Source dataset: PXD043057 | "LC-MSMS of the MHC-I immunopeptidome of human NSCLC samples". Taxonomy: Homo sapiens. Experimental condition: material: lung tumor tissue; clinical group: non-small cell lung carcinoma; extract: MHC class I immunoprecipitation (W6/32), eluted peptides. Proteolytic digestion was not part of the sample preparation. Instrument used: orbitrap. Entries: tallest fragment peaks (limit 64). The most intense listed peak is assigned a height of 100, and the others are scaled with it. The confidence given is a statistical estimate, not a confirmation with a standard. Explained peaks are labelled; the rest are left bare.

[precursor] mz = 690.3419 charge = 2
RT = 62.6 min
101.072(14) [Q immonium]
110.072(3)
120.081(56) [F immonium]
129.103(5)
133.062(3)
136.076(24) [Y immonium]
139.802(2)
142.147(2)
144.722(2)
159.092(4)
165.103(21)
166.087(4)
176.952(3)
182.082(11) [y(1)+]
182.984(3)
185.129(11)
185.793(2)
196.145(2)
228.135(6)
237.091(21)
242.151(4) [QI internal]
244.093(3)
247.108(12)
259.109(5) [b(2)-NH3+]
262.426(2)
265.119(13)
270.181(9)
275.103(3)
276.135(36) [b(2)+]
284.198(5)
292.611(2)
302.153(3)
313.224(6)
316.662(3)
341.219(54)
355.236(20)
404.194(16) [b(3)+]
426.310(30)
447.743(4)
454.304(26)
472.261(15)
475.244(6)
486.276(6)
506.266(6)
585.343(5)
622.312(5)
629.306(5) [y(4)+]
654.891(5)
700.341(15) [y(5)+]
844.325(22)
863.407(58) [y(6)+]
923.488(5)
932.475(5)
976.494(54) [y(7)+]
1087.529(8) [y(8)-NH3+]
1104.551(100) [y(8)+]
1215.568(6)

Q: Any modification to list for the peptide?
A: No modification to report.

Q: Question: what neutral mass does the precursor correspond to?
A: The neutral mass is 1378.669 Da, from (m/z − 1.00728) × 2.

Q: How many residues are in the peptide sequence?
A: Number of residues: 10.

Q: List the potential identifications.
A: FQQIYARQYY [99%]